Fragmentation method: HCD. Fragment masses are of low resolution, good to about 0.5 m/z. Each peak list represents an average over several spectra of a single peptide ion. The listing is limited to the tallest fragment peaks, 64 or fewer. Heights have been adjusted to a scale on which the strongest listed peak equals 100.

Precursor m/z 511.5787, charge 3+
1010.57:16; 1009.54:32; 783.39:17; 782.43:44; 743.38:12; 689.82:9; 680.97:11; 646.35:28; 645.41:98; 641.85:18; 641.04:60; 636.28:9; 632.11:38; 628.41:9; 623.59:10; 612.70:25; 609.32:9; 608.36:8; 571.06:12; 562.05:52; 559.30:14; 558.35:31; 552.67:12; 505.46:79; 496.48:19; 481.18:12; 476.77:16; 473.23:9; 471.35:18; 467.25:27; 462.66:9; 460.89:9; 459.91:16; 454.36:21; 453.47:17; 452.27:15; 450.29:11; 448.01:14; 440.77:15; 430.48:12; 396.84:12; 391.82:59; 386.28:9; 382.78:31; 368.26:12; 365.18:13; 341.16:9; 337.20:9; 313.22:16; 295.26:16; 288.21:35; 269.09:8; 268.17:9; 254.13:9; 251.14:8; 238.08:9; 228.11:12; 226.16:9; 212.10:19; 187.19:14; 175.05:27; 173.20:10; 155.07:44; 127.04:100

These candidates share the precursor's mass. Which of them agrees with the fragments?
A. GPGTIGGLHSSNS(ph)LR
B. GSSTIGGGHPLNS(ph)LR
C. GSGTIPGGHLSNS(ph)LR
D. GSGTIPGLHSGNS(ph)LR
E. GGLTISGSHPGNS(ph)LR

The peptide is GPGTIGGLHSSNS(ph)LR (A). Matched b and y fragment ions: 10 for A, 4 for B, 7 for C, 7 for D and 7 for E.

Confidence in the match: high, 85%
Other possibilities: GPGTIGGLHSS(ph)NSLR: very low, 10%
Marked peaks (best match): 127.04 a2, 155.07 b2, 175.05 y1, 212.10 b3, 228.11 y3 2+, 288.21 y2, 313.22 b4, 391.82 y7-H3PO4 2+, 440.77 y7 2+, 471.35 y4-H3PO4, 476.77 y9-H3PO4 2+, 558.35 y5-H3PO4, 559.30 y5-H3PO4 13C, 562.05 y11-H3PO4 2+, 623.59 b13 2+, 641.04 y13-H3PO4 2+, 645.41 y6-H3PO4, 646.35 y6-H3PO4 13C, 743.38 y6